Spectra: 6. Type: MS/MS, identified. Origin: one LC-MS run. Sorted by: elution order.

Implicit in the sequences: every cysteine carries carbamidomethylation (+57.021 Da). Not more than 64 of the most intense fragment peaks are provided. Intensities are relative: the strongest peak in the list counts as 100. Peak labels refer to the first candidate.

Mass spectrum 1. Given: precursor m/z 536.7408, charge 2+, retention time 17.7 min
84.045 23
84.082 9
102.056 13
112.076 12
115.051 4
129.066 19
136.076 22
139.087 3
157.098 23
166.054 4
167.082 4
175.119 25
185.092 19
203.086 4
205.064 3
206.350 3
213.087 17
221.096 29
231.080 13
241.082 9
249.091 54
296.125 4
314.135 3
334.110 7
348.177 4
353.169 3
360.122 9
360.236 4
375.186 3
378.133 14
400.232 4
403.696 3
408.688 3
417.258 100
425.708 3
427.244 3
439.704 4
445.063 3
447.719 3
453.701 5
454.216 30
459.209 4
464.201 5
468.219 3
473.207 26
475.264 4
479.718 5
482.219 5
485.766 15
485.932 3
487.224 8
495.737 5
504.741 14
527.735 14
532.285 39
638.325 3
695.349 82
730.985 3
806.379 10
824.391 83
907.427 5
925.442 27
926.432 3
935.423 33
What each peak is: 417.258 = y2, 824.391 = y5, 695.349 = y4, 249.091 = b2, 532.285 = y3, 454.216 = y6-H2O²⁺, 221.096 = a2, 925.442 = y6, 175.119 = y1, 84.045 = Imm-E-H2O, 136.076 = Imm-Y, 185.092 = b2-CH4SO, 504.741 = precursor-CH4SO²⁺, 378.133 = b3, 527.735 = precursor-H2O²⁺, 102.056 = Imm-E, 231.080 = b2-H2O, 806.379 = y5-H2O, 360.122 = b3-H2O, 907.427 = y6-H2O, 400.232 = y2-NH3, 348.177 = y4²⁺, 314.135 = b3-CH4SO, 403.696 = y5-H2O²⁺
Plausible peptides: {"M[+15.9949]TEYDK[+114.0429]R": 0.99}
Modifications: oxidation on M1 and a diglycine remnant of ubiquitin on K6; Formula: C43H69N13O17S; Order not shown by the fragments: none

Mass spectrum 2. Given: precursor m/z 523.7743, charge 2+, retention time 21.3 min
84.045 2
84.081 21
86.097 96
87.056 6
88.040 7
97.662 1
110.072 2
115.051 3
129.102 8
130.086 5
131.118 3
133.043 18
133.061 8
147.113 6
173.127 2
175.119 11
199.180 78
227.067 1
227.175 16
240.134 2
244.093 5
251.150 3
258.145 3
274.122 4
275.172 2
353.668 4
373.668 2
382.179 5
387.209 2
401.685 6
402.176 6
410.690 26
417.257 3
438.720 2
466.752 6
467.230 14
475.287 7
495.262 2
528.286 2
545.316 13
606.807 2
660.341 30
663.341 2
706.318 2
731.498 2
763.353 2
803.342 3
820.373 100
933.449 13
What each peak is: 820.373 = y5, 86.097 = Imm-L/I, 199.180 = a2, 660.341 = y4, 410.690 = y5²⁺, 133.043 = Imm-C(cam), 227.175 = b2, 467.230 = y6²⁺, 545.316 = y3, 933.449 = y6, 175.119 = y1, 88.040 = Imm-D, 401.685 = y5-H2O²⁺, 402.176 = y5-NH3²⁺, 244.093 = int(DQ), 274.122 = int(LC), 417.257 = y2, 803.342 = y5-NH3, 387.209 = b3, 84.045 = Imm-Q-NH3, 528.286 = y3-NH3
Plausible peptides: {"LLCDQK[+114.0429]R": 0.99}
Modifications: a diglycine remnant of ubiquitin on K6; Formula: C42H75N15O14S; Order not shown by the fragments: none

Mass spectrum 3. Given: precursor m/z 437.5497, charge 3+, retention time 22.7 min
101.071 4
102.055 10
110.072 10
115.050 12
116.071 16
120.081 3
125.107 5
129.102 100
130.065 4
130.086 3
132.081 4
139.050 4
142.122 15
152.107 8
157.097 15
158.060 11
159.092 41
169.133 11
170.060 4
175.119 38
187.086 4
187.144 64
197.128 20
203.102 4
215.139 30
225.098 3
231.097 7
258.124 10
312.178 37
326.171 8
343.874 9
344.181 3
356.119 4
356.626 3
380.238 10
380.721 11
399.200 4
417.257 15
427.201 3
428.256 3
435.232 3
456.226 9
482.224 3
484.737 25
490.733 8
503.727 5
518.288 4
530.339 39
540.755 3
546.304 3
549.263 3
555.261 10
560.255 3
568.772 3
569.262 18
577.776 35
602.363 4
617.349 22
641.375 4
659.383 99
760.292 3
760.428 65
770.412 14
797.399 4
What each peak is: 129.102 = a2, 159.092 = Imm-W, 175.119 = y1, 312.178 = y2, 577.776 = y8²⁺, 484.737 = y7²⁺, 569.262 = y8-NH3²⁺, 157.097 = b2, 110.072 = Imm-H, 555.261 = y4, 456.226 = y6²⁺, 399.200 = y5²⁺, 797.399 = y5, 101.071 = Imm-Q, 568.772 = b9²⁺, 427.201 = y3, 560.255 = b9-NH3²⁺
Plausible peptides: {"GVWGNK[+114.0429]QDHR": 0.99}
Modifications: a diglycine remnant of ubiquitin on K6; Formula: C55H83N21O17; Order not shown by the fragments: G1-V2

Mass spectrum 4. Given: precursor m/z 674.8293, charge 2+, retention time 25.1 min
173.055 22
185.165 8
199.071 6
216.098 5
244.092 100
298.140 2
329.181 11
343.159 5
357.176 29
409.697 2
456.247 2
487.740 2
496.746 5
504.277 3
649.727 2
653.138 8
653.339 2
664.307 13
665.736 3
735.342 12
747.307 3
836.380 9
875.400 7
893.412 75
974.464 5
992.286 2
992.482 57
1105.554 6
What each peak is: 244.092 = b3, 893.412 = y7, 992.482 = y8, 357.176 = b4, 173.055 = b2, 664.307 = y4, 735.342 = y5, 329.181 = a4, 875.400 = y7-H2O, 1105.554 = y9, 216.098 = a3, 496.746 = y8²⁺, 974.464 = y8-H2O, 504.277 = y3, 409.697 = y6-H2O²⁺, 487.740 = y8-H2O²⁺, 456.247 = b5
Plausible peptides: {"DGAIVGTACK[+114.0429]DK": 0.98}
Modifications: a diglycine remnant of ubiquitin on K10; Formula: C54H93N17O21S; Order not shown by the fragments: D1-G2, G6-T7, K10-K12

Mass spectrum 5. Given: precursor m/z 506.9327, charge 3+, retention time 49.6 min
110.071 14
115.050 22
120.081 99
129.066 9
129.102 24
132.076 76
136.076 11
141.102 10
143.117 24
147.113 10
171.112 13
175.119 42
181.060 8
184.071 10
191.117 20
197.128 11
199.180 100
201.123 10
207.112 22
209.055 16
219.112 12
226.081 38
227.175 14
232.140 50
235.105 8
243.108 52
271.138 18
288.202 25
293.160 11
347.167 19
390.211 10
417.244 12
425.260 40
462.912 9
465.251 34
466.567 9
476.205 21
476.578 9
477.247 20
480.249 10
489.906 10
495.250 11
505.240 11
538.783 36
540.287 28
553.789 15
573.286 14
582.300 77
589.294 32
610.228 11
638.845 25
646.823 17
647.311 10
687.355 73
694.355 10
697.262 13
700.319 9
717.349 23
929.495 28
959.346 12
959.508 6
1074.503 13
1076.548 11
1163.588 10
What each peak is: 120.081 = Imm-F, 582.300 = y8²⁺, 687.355 = y5, 243.108 = b2, 175.119 = y1, 425.260 = y3, 226.081 = b2-NH3, 538.783 = y7²⁺, 465.251 = y6²⁺, 929.495 = y6, 540.287 = y4, 288.202 = y2, 638.845 = y9²⁺, 207.112 = int(SF-CO), 477.247 = int(SFK[+114.0429]), 110.071 = Imm-H, 505.240 = int(K[+114.0429]FD), 1163.588 = y8, 201.123 = int(IS), 694.355 = y10-NH3²⁺, 390.211 = int(FK[+114.0429]), 235.105 = int(SF)
Plausible peptides: {"NQISFK[+114.0429]FDHLR": 0.99}
Modifications: a diglycine remnant of ubiquitin on K6; Formula: C68H103N21O19; Order not shown by the fragments: N1-Q2

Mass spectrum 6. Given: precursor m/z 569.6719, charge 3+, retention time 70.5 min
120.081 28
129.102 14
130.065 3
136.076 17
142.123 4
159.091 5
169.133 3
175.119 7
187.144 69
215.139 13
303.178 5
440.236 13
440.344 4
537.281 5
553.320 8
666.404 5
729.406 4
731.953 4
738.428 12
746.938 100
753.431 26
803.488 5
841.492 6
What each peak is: 746.938 = y13²⁺, 187.144 = a2, 753.431 = y6, 215.139 = b2, 440.236 = y3, 738.428 = y13-NH3²⁺, 553.320 = y4, 175.119 = y1, 841.492 = b8, 803.488 = y14²⁺, 666.404 = y5, 303.178 = y2
Plausible peptides: {"TLGSLRNVLSLLHQR": 0.99}
Modifications: none; Formula: C74H131N25O21; Order not shown by the fragments: G3-V8

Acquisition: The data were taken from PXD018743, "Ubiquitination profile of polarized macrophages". The sample analysed here came from Mus musculus. The study profiles protein ubiquitination in mouse macrophages polarized by different stimuli. Macrophages treated with PBS (control), LPS (pro-inflammatory) or IL-4 (alternative stimulation) were subjected to ubiquitin-remnant (K-ε-GG) peptide enrichment and label-free LC-MS/MS, one run per condition. Conditions of this sample: material: macrophages; treatment: vehicle (PBS); extract: K-ε-GG ubiquitin remnant peptide enrichment. Protease used: trypsin. For these measurements the instrument was Q Exactive and fragmentation was done by HCD.